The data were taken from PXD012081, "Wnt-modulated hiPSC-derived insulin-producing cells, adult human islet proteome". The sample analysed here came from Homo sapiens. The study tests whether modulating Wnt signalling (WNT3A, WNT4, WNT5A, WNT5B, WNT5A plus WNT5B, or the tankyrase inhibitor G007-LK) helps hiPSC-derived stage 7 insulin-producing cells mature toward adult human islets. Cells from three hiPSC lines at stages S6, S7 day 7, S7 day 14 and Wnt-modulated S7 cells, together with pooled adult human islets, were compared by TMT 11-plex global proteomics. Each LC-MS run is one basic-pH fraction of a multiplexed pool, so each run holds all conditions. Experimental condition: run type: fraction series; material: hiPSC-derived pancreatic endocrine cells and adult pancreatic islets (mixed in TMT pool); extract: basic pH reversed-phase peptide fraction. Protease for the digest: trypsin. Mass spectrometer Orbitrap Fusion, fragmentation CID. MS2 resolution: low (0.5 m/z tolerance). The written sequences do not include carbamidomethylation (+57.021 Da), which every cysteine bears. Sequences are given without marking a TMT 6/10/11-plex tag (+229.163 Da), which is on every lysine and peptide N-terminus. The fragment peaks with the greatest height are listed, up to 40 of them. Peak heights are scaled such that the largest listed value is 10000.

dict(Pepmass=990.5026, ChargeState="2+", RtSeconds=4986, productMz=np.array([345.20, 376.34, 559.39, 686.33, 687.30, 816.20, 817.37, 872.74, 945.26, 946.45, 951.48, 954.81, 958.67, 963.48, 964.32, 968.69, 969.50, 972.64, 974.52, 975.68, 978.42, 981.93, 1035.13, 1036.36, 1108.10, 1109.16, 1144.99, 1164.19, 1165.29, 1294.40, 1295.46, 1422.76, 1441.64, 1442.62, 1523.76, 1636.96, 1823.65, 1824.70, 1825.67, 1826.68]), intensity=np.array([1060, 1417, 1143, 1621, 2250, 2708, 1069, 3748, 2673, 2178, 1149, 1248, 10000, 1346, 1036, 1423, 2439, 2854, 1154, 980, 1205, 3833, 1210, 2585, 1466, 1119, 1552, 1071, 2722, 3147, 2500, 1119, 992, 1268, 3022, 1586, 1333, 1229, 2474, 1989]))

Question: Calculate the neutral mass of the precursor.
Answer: In daltons, 1978.991, from (m/z − 1.00728) × 2.

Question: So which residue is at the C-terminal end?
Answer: K (lysine).

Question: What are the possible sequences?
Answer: {"DITQEEYGEFYK": "near certain"}

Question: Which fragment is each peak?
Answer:
345.20: b1+
376.34: y1+
559.39: b3+
686.33: y3+
687.30: b4+
816.20: b5+
817.37: b5+ 13C
872.74: y5+
945.26: b6+
1035.13: y6+
1164.19: y7+
1165.29: b8+
1294.40: b9+
1295.46: b9+ 13C
1441.64: b10+

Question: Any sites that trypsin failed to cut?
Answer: There are none.

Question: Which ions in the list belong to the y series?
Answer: y1, y3, y5, y6 and y7.

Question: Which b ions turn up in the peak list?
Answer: b1, b3, b4, b5, b6, b8, b9 and b10.

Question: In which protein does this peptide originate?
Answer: Heat shock protein HSP 90-beta (HSP90AB1, P08238), residues 295 to 306; number of other genes with the same peptide: 1.